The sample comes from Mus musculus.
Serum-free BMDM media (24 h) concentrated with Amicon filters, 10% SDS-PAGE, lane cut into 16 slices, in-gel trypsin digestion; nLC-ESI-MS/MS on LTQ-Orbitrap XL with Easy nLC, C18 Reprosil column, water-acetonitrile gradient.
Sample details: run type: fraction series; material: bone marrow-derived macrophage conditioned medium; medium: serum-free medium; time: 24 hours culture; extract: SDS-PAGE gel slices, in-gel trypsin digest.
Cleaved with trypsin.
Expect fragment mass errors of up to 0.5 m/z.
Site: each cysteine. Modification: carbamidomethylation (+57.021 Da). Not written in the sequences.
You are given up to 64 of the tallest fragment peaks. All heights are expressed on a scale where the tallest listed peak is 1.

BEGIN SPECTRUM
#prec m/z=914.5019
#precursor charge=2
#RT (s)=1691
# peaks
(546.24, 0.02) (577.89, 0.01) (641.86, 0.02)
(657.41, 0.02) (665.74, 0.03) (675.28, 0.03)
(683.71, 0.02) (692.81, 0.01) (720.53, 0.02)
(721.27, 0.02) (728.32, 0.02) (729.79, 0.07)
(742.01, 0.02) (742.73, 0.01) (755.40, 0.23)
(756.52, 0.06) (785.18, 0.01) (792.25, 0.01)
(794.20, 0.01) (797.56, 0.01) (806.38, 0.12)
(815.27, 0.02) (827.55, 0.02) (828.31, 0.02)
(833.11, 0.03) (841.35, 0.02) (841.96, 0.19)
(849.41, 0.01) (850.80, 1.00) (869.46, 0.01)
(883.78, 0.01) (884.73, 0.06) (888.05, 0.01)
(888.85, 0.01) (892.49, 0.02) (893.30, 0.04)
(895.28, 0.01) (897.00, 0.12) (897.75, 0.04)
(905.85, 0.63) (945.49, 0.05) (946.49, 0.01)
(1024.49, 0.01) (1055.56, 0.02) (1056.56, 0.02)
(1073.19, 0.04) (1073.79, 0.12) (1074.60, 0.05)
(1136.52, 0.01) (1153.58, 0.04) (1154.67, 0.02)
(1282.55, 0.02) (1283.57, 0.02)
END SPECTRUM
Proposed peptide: LQERLDRLEETVQAK (0.99)
Elemental formula: C77H134N24O27
Intensity explained: 36%
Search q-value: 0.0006
Protein match: Coronin-1A (Coro1a, O89053)
Residues whose order the peaks leave open: L1-D6, R7-E9, T11-Q13
Peak identities: 546.24 is y5+ | 675.28 is y6+ | 755.40 is b6+ | 1153.58 is b9+ | 641.86 is b10++ | 806.38 is b13++ | 841.35 is b14++ | 720.53 is y12-H2O++ | 893.30 is b7-H2O+ | 905.85 is p-H2O++ | 756.52 is b6+ M+1 | 1154.67 is b9+ M+1